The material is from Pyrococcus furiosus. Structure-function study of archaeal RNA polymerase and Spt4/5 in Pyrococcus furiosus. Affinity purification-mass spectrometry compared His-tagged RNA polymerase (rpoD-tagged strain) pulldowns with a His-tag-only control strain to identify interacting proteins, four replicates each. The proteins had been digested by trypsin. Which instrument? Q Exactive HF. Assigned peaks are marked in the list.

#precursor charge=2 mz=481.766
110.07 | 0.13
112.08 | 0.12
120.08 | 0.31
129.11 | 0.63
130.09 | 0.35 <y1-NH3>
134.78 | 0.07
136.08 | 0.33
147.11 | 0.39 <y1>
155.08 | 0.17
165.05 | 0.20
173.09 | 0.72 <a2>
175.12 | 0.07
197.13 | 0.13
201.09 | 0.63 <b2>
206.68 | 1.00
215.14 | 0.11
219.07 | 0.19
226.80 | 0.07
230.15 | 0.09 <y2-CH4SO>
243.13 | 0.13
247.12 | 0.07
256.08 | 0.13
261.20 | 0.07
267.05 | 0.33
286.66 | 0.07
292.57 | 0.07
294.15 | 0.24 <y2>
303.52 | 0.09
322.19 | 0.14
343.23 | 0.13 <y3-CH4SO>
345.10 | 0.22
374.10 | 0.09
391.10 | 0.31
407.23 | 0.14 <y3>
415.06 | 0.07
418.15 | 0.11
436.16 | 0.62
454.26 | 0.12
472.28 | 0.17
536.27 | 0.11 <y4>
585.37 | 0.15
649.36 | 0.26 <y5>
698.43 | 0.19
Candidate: AEILELM[+15.9949]K (prob. 0.99)
Calculated monoisotopic mass: 961.5154 Da | Backbone bonds with an ion: 6 of 7 | Taxon: Pyrococcus furiosus | Neutral mass: 961.517 Da